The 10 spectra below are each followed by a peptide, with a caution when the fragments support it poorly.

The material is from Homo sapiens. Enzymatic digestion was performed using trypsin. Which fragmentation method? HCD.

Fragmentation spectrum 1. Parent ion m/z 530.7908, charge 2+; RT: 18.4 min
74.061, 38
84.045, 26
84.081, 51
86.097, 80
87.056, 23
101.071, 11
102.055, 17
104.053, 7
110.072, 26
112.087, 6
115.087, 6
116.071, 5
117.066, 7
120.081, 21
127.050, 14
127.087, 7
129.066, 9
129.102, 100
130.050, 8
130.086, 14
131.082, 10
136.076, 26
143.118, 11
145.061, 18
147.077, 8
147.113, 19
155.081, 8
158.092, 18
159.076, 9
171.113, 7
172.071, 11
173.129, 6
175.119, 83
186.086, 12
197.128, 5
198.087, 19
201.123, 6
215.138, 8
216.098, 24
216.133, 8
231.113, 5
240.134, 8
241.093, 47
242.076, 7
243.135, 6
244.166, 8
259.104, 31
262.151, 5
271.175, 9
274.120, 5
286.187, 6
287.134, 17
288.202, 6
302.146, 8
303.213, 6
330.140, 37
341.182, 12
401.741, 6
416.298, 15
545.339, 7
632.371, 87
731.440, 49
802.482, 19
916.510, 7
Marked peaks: 175.119 y1, 303.213 y2, 416.298 y3, 545.339 y4, 632.371 y5, 731.440 y6, 802.482 y7, 401.741 y7(2+), 145.061 b1, 259.104 b2, 330.140 b3, 158.092 y1-17, 286.187 y2-17, 241.093 b2-18, 242.076 b2-17, 117.066 a1, 302.146 a3, 143.118 int(AV-28), 171.113 int(AV), 186.086 int(NA), 215.138 int(EI-28), 243.135 int(EI), 74.061 immonium T, 84.045 immonium E-18, 84.081 immonium K-17, 86.097 immonium L/I, 87.056 immonium N, 102.055 immonium E, 112.087 immonium R-17
Candidate: [+43.0058]-TNAVSEIKR (confidence 0.99)
Matched intensity: 61%

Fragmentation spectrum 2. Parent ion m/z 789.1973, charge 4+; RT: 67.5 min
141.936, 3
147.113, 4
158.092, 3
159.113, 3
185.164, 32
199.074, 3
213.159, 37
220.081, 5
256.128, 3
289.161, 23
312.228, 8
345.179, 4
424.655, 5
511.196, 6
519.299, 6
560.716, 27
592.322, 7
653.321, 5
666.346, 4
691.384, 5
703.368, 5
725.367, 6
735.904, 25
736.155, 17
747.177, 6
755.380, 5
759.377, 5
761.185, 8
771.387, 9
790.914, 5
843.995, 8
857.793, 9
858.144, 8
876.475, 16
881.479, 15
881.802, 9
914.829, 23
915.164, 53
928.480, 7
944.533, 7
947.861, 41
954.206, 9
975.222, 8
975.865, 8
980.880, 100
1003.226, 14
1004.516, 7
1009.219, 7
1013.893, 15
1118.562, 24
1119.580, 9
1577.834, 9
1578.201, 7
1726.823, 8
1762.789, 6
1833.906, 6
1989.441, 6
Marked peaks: 147.113 y1, 843.995 y14(2+), 914.829 y24(3+), 947.861 y25(3+), 980.880 y26(3+), 735.904 y26(4+), 1013.893 y27(3+), 213.159 b2, 312.228 b3, 703.368 y6-17, 185.164 a2, 736.155 y26(4+)+i, 915.164 y24(3+)+i
Candidate: IVVVTAGVRQQEGESRLNLVQRNVNVFK isolated at M+1 (confidence 0.60)

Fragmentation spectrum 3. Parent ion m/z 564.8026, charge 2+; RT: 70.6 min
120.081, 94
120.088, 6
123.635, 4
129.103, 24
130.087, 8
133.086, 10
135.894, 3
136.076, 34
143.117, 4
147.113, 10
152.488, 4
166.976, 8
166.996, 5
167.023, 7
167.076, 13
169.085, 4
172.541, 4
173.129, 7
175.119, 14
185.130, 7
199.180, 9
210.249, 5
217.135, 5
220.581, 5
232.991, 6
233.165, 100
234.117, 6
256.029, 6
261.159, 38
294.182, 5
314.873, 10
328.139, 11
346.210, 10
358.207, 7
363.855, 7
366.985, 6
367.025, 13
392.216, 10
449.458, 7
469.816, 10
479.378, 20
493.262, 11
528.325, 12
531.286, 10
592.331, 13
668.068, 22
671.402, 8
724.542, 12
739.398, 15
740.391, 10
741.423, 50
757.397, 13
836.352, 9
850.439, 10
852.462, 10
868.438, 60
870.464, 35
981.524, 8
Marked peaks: 147.113 y1, 392.216 y4, 493.262 y5, 592.331 y6, 739.398 y7, 868.438 y8, 981.524 y9, 261.159 b2, 129.103 y1-18, 130.087 y1-17, 850.439 y8-18, 233.165 a2, 120.081 immonium F
Candidate: FLQ[+0.9840]FVTGTSK (confidence 0.99)
Matched intensity: 46%

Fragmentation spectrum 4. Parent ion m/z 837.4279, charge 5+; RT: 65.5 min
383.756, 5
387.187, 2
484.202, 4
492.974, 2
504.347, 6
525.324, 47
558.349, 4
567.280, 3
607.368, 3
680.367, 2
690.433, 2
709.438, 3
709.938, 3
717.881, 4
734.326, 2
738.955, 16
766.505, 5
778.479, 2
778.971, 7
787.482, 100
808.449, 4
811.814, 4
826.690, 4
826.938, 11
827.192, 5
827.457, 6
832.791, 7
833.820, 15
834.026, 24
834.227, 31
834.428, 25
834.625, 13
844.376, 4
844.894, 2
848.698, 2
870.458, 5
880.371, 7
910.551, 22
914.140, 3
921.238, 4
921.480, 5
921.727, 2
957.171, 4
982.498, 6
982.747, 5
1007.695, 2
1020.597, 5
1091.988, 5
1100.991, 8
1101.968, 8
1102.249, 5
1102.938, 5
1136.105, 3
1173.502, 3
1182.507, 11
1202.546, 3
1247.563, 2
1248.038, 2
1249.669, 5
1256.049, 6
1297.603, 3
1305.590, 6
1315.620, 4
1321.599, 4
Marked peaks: 766.505 y6, 383.756 y6(2+), 1007.695 y8, 504.347 y8(2+), 690.433 y11(2+), 738.955 y12(2+), 492.974 y12(3+), 787.482 y13(2+), 525.324 y13(3+), 558.349 y14(3+), 910.551 y15(2+), 607.368 y15(3+), 1020.597 y17(2+), 832.791 y21(3+), 914.140 y23(3+), 387.187 b3, 880.371 b8, 1202.546 b11, 1315.620 b12, 1100.991 b20(2+), 734.326 b20(3+), 1182.507 b21(2+), 1256.049 b22(2+), 1305.590 b23(2+), 778.479 y13-18(2+), 778.971 y13-17(2+), 484.202 b4-18, 1297.603 b12-18, 1091.988 b20-18(2+), 1173.502 b21-18(2+), 833.820 precursor-18(5+), 834.026 precursor-17(5+), 567.280 int(PPKED), 680.367 int(PPKEDI), 834.227 precursor-17(5+)+i, 834.428 precursor-17(5+)+2i, 834.625 precursor-17(5+)+3i
Candidate: EKEN[+0.9840]GFSSPPQIKDEPEDDGYFVPPKEDIKPLKRPR (confidence 0.90)
Matched intensity: 78%

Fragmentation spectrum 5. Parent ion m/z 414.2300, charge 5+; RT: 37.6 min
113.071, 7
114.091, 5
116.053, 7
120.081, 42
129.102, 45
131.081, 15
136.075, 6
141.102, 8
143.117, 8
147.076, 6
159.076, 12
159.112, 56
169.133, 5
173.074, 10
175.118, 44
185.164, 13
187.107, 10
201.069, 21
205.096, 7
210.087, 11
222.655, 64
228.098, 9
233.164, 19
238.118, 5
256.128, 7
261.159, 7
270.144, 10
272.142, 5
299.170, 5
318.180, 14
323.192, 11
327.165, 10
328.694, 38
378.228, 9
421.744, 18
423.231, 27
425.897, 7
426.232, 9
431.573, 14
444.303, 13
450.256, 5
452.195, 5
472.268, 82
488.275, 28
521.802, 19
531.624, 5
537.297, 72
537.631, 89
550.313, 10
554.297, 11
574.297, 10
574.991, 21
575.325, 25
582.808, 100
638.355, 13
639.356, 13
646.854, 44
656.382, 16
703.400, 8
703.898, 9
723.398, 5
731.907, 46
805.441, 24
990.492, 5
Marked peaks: 175.118 y1, 323.192 y5(2+), 423.231 y7(2+), 554.297 y9(2+), 582.808 y10(2+), 646.854 y11(2+), 431.573 y11(3+), 703.400 y12(2+), 731.907 y13(2+), 488.275 y13(3+), 805.441 y14(2+), 537.297 y14(3+), 574.991 y15(3+), 159.076 b2, 574.297 y10-17(2+), 723.398 y13-17(2+), 228.098 b3-18, 327.165 b4-18, 472.268 b10-17(2+), 638.355 b13-18(2+), 131.081 a2, 159.112 int(SV-28), 187.107 int(SV), 205.096 int(FG), 233.164 int(IF-28), 261.159 int(IF), 318.180 int(IFG), 120.081 immonium F, 136.075 immonium Y, 537.631 y14(3+)+i, 575.325 y15(3+)+i, 703.898 y12(2+)+i
Candidate: ASSVIFGLKGYVAERKGER (confidence 0.99)
Matched intensity: 68%

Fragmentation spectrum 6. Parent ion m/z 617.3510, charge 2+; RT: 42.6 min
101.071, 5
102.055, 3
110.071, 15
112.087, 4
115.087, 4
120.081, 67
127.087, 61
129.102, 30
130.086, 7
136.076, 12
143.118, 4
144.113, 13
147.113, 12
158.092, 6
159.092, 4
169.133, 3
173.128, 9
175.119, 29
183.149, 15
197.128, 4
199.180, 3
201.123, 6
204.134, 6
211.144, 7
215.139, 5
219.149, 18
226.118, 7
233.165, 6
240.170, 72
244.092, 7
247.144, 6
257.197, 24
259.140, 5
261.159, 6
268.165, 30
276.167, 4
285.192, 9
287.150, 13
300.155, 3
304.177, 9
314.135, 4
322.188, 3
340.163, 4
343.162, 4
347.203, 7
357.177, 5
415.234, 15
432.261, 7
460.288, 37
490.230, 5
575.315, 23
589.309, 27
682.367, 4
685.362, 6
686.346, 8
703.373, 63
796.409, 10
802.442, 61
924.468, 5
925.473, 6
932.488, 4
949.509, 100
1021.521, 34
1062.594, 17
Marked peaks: 175.119 y1, 276.167 y2, 347.203 y3, 460.288 y4, 575.315 y5, 703.373 y6, 802.442 y7, 949.509 y8, 1062.594 y9, 285.192 b2, 432.261 b3, 158.092 y1-17, 259.140 y2-17, 685.362 y6-18, 686.346 y6-17, 932.488 y8-17, 268.165 b2-17, 415.234 b3-17, 144.113 a1, 257.197 a2, 219.149 int(FV-28), 233.165 int(LF-28), 244.092 int(QD), 247.144 int(FV), 261.159 int(LF), 300.155 int(DLA), 343.162 int(VQD), 357.177 int(QDL), 490.230 int(FVQD), 101.071 immonium Q, 112.087 immonium R-17, 120.081 immonium F
Candidate: [+43.0058]-KLFVQDLATR (confidence 0.99)
Matched intensity: 60%

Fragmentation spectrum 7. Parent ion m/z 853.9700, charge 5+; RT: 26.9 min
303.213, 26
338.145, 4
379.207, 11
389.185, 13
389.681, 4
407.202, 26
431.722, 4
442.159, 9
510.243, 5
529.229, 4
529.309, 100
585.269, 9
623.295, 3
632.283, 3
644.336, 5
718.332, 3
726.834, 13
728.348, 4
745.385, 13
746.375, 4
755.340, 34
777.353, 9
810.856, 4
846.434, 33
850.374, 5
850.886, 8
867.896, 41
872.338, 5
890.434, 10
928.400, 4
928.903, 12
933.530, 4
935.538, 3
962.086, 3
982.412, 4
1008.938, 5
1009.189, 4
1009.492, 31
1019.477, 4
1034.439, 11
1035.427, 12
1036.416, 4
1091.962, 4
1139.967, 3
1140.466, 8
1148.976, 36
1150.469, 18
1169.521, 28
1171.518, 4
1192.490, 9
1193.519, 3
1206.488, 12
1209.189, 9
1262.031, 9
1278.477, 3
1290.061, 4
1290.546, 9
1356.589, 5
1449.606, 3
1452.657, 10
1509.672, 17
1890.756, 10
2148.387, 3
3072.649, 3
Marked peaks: 303.213 y2, 529.309 y4, 644.336 y5, 745.385 y6, 846.434 y7, 1009.492 y8, 1169.521 y9, 585.269 y9(2+), 1452.657 y11, 726.834 y11(2+), 1509.672 y12, 755.340 y12(2+), 867.896 y14(2+), 962.086 y23(3+), 1209.189 y30(3+), 728.348 y6-17, 810.856 y13-17(2+), 623.295 b6-18, 850.374 precursor-18(5+), 407.202 int(PATH), 442.159 int(PDND)
Candidate: FSPATHPSEGLEEN[+0.9840]YC[+57.0215]RNPDNDPQGPWC[+57.0215]YTTDPEKR (confidence 0.30); alternatively FSPATHPSEGLEENYC[+57.0215]RNPDN[+0.9840]DPQGPWC[+57.0215]YTTDPEKR (confidence 0.30); alternatively FSPATHPSEGLEENYC[+57.0215]RN[+0.9840]PDNDPQGPWC[+57.0215]YTTDPEKR (confidence 0.30)
The doubt is over which residue is modified.

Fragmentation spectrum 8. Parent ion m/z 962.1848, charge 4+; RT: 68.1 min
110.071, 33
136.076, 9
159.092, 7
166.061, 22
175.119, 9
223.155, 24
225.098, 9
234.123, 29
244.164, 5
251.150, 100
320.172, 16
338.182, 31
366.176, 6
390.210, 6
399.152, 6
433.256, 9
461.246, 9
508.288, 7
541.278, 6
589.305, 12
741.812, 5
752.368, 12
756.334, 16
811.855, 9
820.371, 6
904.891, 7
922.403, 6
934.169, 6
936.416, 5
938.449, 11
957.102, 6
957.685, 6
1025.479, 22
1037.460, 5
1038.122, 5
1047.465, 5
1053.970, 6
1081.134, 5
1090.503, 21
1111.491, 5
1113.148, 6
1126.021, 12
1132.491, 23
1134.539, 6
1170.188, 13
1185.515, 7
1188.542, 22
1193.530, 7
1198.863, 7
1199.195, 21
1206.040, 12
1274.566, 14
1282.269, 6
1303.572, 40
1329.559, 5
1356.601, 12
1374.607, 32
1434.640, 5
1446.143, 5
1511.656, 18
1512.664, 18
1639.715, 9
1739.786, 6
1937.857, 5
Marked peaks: 175.119 y1, 390.210 y4, 461.246 y5, 589.305 y6, 752.368 y7, 938.449 y8, 1025.479 y9, 1188.542 y10, 1303.572 y11, 1374.607 y12, 1511.656 y13, 756.334 y13(2+), 1639.715 y14, 820.371 y14(2+), 1090.503 y19(2+), 1126.021 y20(2+), 1206.040 y21(2+), 1274.566 y22(2+), 1113.148 y29(3+), 1198.863 y32(3+), 251.150 b2, 338.182 b3, 508.288 b5, 1134.539 b11, 1053.970 b19(2+), 1356.601 y12-18, 811.855 y14-17(2+), 320.172 b3-18, 433.256 b4-18, 223.155 a2, 957.685 precursor-17(4+), 225.098 int(HS), 399.152 int(GPED), 541.278 int(PSAWV), 110.071 immonium H, 136.076 immonium Y, 159.092 immonium W, 1199.195 y32(3+)+i, 1512.664 y13+i
Candidate: LHSLGPEDEGVYHC[+57.0215]APSAWVQHADYSWYQAGSAR isolated at M+1 (confidence 0.90)
Matched intensity: 76%

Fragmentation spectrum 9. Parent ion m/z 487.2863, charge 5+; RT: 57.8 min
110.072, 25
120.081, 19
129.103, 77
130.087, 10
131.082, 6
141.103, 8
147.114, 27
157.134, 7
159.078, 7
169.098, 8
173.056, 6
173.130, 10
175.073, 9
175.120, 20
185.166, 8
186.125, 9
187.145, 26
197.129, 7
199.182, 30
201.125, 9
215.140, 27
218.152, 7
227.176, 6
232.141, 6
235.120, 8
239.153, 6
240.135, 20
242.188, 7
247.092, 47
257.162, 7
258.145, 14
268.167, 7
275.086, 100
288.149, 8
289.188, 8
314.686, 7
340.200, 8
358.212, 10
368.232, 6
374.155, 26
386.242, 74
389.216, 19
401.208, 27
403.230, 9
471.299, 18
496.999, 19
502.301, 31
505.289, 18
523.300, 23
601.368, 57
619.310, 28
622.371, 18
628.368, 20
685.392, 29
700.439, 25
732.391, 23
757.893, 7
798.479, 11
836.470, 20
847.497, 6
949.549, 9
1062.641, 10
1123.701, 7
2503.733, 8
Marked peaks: 147.114 y1, 218.152 y2, 289.188 y3, 386.242 y4, 523.300 y5, 622.371 y6, 836.470 y8, 949.549 y9, 1062.641 y10, 186.125 b2, 257.162 b3, 358.212 b4, 471.299 b5, 129.103 y1-18, 130.087 y1-17, 201.125 y2-17, 368.232 y4-18, 700.439 y13-17(2+), 169.098 b2-17, 239.153 b3-18, 240.135 b3-17, 120.081 b3-18(2+), 340.200 b4-18, 847.497 b17-18(2+), 110.072 immonium H
Candidate: GKATISNDGATILKLLDVVHPAAK (confidence 0.99)
Matched intensity: 39%

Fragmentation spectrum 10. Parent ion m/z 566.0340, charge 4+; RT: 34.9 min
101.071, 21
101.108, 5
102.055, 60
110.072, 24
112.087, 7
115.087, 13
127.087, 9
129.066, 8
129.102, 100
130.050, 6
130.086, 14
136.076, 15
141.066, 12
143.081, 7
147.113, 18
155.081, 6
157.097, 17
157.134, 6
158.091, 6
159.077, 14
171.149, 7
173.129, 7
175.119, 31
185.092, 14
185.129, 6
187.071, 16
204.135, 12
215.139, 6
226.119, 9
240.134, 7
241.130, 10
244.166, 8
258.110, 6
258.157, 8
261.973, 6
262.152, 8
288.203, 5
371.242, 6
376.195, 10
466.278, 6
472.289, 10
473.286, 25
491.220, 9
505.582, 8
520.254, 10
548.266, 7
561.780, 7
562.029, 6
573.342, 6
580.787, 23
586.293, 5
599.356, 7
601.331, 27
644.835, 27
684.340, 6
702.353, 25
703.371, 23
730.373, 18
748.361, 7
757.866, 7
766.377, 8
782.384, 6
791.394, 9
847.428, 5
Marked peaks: 175.119 y1, 288.203 y2, 473.286 y4, 703.371 y6, 580.787 y10(2+), 644.835 y11(2+), 702.353 y12(2+), 766.377 y13(2+), 258.157 b2, 371.242 b3, 472.289 b4, 601.331 b5, 730.373 b6, 520.254 b13(3+), 158.091 y1-17, 757.866 y13-17(2+), 241.130 b2-17, 561.780 precursor-17(4+), 101.071 immonium Q, 101.108 immonium K, 102.055 immonium E, 112.087 immonium R-17, 562.029 precursor-17(4+)+i
Candidate: TRITEEQDKGREDTEGQIR (confidence 0.99)
Matched intensity: 44%